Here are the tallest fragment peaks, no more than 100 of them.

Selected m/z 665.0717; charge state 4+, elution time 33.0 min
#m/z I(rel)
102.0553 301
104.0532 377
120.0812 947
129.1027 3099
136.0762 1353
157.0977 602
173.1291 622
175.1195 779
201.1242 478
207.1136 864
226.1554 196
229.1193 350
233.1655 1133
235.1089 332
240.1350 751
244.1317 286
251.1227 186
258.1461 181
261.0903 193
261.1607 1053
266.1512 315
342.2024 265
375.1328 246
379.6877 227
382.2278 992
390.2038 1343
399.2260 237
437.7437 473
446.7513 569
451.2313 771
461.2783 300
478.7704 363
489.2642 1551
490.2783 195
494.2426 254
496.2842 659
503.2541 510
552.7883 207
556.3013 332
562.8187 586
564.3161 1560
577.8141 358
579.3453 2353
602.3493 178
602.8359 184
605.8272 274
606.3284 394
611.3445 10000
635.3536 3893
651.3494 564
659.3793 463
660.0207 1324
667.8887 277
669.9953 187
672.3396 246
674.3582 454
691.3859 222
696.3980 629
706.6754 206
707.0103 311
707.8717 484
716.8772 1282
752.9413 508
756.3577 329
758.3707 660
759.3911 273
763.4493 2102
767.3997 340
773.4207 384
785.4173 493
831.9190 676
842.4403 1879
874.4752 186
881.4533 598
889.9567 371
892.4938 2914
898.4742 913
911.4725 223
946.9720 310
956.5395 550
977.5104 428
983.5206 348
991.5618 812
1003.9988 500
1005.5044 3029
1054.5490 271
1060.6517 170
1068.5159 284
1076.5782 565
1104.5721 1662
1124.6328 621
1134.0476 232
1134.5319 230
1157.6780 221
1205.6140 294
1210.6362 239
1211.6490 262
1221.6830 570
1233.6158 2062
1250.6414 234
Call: GVSFMENMVEWHGVAPKPD[Methyl]EVER
Match confidence: tentative
Close rivals: GVSFMENMVEWHGVAPKPDE[Methyl]VER (speculative); GVSFMENMVEWHGVAPKPDEVE[Methyl]R (speculative)
Same sequence; the site is what is uncertain.
Measured neutral mass: 2656.258 Da
Peak annotations (best match):
* 175.1195 = y_1
* 758.3707 = y_6
* 379.6877 = y_6++
* 983.5206 = y_8
* 1054.5490 = y_9
* 1210.6362 = y_11
* 605.8272 = y_11++
* 674.3582 = y_12++
* 767.3997 = y_13++
* 831.9190 = y_14++
* 881.4533 = y_15++
* 946.9720 = y_16++
* 1003.9988 = y_17++
* 1068.5159 = y_18++
* 1134.0476 = y_19++
* 756.3577 = y_19+++
* 157.0977 = b_2
* 244.1317 = b_3
* 129.1027 = a_2
* 102.0553 = imm. E
* 104.0532 = imm. M
* 120.0812 = imm. F
* 606.3284 = y_11++ iso1
* 1211.6490 = y_11 iso1

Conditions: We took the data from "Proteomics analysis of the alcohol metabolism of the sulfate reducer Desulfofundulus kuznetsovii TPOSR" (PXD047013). Source species: Desulfofundulus sp. TPOSR. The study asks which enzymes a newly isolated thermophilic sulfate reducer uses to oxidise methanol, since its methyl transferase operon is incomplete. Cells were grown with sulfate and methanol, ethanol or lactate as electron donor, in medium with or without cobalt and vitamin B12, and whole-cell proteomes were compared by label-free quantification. The peptides result from digestion with trypsin. Tandem mass spectra were obtained on Orbitrap Exploris 480 by means of HCD fragmentation.